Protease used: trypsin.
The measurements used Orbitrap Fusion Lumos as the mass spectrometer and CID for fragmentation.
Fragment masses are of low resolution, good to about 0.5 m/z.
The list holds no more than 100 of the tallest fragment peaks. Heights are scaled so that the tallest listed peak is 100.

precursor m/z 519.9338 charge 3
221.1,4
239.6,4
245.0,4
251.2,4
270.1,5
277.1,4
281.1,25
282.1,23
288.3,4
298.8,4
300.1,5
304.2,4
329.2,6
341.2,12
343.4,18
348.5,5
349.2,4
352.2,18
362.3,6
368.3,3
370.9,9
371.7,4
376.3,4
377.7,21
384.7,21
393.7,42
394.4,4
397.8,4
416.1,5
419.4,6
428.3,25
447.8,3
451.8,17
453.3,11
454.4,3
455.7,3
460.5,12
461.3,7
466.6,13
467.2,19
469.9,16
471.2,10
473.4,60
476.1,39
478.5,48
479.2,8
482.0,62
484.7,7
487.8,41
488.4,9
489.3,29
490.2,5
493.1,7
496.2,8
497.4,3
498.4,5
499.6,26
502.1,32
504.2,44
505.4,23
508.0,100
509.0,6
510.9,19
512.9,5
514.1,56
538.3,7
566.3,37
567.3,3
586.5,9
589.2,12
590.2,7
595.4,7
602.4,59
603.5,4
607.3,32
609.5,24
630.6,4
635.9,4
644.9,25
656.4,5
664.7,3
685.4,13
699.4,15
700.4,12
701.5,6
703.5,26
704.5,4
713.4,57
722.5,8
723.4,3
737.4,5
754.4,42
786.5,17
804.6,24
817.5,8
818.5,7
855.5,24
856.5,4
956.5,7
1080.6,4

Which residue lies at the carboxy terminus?
Asparagine, symbol N.

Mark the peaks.
b4 602.4
b11²⁺ 713.4
parent-H2O³⁺ 514.1
y4 or y8²⁺ 478.5
y6 754.4
b6-H2O²⁺ 393.7
b11³⁺ or b7²⁺ 476.1
y5 607.3
b3 489.3
b5 703.5
y7²⁺ 428.3
b10²⁺ 644.9
b9²⁺ 609.5
y7 855.5
b6 804.6
y6²⁺ 377.7
b6-H2O 786.5
b5-H2O 685.4
y3 341.2
y5-H2O 589.2
y8 956.5
y2 270.1
b3 M+1 490.2
b5 M+1 704.5
b8 1080.6
b4 M+1 603.5
y7 M+1 856.5

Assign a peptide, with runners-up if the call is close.
[TMT6plex]-TGTITTFEHAHN
Est. probability: 99%

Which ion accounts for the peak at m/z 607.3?
m/z 607.3: y5, the last 5 residues (EHAHN), charge 1+.

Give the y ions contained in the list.
y2, y3, y5, y6, y7 and y8.

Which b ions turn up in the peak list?
b3, b4, b5, b6, b8, b9, b10 and b11.

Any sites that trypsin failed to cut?
No missed sites.